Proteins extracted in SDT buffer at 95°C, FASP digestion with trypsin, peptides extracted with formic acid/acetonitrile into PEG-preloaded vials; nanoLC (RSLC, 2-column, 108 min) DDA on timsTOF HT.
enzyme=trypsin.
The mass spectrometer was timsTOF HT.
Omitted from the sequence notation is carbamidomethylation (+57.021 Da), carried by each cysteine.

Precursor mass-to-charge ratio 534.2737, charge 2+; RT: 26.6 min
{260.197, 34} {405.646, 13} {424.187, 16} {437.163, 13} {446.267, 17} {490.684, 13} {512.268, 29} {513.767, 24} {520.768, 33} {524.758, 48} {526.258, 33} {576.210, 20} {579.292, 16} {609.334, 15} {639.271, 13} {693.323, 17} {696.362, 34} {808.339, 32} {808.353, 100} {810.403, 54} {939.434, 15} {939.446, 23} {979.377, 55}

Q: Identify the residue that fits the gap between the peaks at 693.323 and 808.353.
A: The gap amounts to 115.030; the matching residue is aspartate (D) at residue mass 115.027.

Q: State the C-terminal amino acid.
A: That is lysine (K).

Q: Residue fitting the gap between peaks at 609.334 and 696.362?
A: The gap equals 87.028 and corresponds to serine (S), which has a residue mass of 87.032.

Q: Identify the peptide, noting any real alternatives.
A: KENSYADIK (confidence 0.99)

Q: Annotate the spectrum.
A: 260.197 -> y2, 446.267 -> y4, 609.334 -> y5, 693.323 -> b6, 696.362 -> y6, 808.353 -> b7, 810.403 -> y7, 939.446 -> y8

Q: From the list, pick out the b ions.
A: b6 and b7.

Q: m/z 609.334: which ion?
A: The annotation at m/z 609.334 is y5, which stands for the last 5 residues (YADIK), charge 1+.

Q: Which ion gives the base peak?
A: m/z 808.353, ion b7, the first 7 residues (KENSYAD), charge 1+.